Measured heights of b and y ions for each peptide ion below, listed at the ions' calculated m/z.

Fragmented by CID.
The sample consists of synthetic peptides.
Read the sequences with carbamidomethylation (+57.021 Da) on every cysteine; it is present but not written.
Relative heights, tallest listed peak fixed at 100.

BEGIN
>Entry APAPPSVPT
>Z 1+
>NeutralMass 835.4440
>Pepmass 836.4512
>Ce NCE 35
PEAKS
(240.134) 1 b3, (316.187) 1 y3, (337.187) 2 b4, (403.219) 1 y4, (434.240) 8 b5, (500.271) 1 y5, (521.272) 3 b6, (597.324) 57 y6
(620.340) 100 b7, (668.361) 3 y7, (717.393) 2 b8, (765.414) 1 y8
END

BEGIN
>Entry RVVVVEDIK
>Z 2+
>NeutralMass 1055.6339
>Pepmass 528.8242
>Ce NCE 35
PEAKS
(256.177) 1 b2, (260.197) 34 y2, (277.195) 1 b5^2, (302.171) 1 y5^2, (341.716) 1 b6^2, (351.705) 1 y6^2, (355.245) 1 b3, (375.224) 4 y3
(399.229) 1 b7^2, (401.239) 1 y7^2, (454.314) 3 b4, (455.771) 1 b8^2, (504.266) 1 y4, (553.382) 4 b5, (603.335) 1 y5, (682.425) 8 b6
(702.403) 1 y6, (797.452) 100 b7, (801.472) 1 y7, (900.540) 1 y8, (910.536) 15 b8
END

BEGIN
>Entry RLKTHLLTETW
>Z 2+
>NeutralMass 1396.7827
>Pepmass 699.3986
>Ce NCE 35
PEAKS
(205.097) 3 y1, (270.192) 2 b2, (306.145) 12 y2, (375.243) 1 b6^2, (398.287) 8 b3, (431.785) 7 b7^2, (435.187) 2 y3, (450.235) 1 y7^2
(482.309) 8 b8^2, (499.335) 4 b4, (500.759) 2 y8^2, (536.235) 3 y4, (546.830) 44 b9^2, (597.354) 100 b10^2, (621.348) 7 y10^2, (636.394) 11 b5
(649.319) 10 y5, (749.478) 24 b6, (762.403) 3 y6, (862.562) 33 b7, (899.462) 3 y7, (963.610) 5 b8, (1000.510) 2 y8, (1092.652) 11 b9
(1128.605) 1 y9, (1193.700) 3 b10, (1241.689) 1 y10
END

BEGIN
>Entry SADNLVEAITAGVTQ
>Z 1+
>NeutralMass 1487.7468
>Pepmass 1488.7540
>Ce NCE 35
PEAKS
(475.251) 1 y5, (501.230) 2 b5, (576.299) 2 y6, (600.299) 1 b6, (689.383) 4 y7, (729.341) 3 b7, (760.420) 3 y8, (800.378) 9 b8
(889.463) 4 y9, (913.463) 25 b9, (988.531) 1 y10, (1014.510) 9 b10, (1085.547) 36 b11, (1142.569) 29 b12, (1215.658) 1 y12, (1241.637) 100 b13
(1330.685) 1 y13, (1342.685) 36 b14
END

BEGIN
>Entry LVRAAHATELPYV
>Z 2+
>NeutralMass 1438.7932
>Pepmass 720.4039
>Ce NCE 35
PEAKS
(213.160) 1 b2, (281.150) 4 y2, (324.701) 1 b6^2, (360.219) 2 b7^2, (369.261) 1 b3, (378.202) 39 y3, (410.743) 2 b8^2, (440.298) 1 b4
(465.240) 1 y8^2, (475.264) 11 b9^2, (491.286) 9 y4, (511.335) 4 b5, (531.806) 21 b10^2, (536.277) 1 y10^2, (580.333) 19 b11^2, (614.328) 2 y11^2
(620.329) 2 y5, (648.394) 21 b6, (661.864) 25 b12^2, (663.862) 1 y12^2, (792.414) 2 y7, (820.479) 5 b8, (929.473) 3 y8, (949.521) 15 b9
(1000.510) 1 y9, (1062.605) 100 b10, (1071.547) 1 y10, (1227.648) 1 y11, (1322.722) 1 b12
END

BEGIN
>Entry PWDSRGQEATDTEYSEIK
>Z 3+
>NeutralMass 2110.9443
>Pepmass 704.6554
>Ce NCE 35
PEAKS
(260.197) 20 y2, (284.139) 20 b2, (320.171) 2 y5^2, (350.164) 2 b6^2, (389.239) 18 y3, (399.166) 22 b3, (414.193) 8 b7^2, (435.216) 7 y7^2
(476.271) 15 y4, (478.715) 27 b8^2, (486.198) 10 b4, (514.233) 49 b9^2, (543.253) 13 y9^2, (564.757) 16 b10^2, (622.271) 30 b11^2, (639.335) 28 y5
(642.299) 12 b5, (643.293) 10 y11^2, (672.794) 62 b12^2, (699.321) 10 b6, (707.323) 1 y12^2, (737.316) 28 b13^2, (768.377) 18 y6, (813.884) 9 y14^2
(818.847) 5 b14^2, (827.379) 12 b7, (857.400) 54 y15^2, (862.363) 3 b15^2, (869.425) 55 y7, (914.913) 82 y16^2, (926.885) 30 b16^2, (956.422) 8 b8
(984.452) 36 y8, (1007.953) 100 y17^2, (1027.459) 13 b9, (1085.500) 31 y9, (1128.507) 7 b10, (1156.537) 12 y10, (1243.534) 8 b11, (1285.579) 1 y11
(1470.659) 1 y13, (1473.624) 1 b13, (1636.687) 1 b14
END

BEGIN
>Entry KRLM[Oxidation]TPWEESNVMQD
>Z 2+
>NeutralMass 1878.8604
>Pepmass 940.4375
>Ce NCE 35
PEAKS
(285.203) 1 b2, (393.144) 9 y3, (398.287) 2 b3, (465.255) 3 b7^2, (492.212) 16 y4, (545.323) 7 b4, (594.298) 3 b9^2, (606.255) 3 y5
(646.370) 9 b5, (693.287) 11 y6, (743.423) 16 b6, (744.369) 26 b12^2, (809.889) 30 b13^2, (822.330) 7 y7, (873.919) 100 b14^2, (876.390) 54 y14^2
(929.503) 7 b7, (951.372) 1 y8, (1058.545) 15 b8, (1137.452) 2 y9, (1187.588) 15 b9, (1234.505) 15 y10, (1274.620) 6 b10, (1335.552) 5 y11
(1388.663) 10 b11, (1482.588) 1 y12, (1487.731) 22 b12, (1595.672) 2 y13, (1618.772) 7 b13, (1751.773) 2 y14
END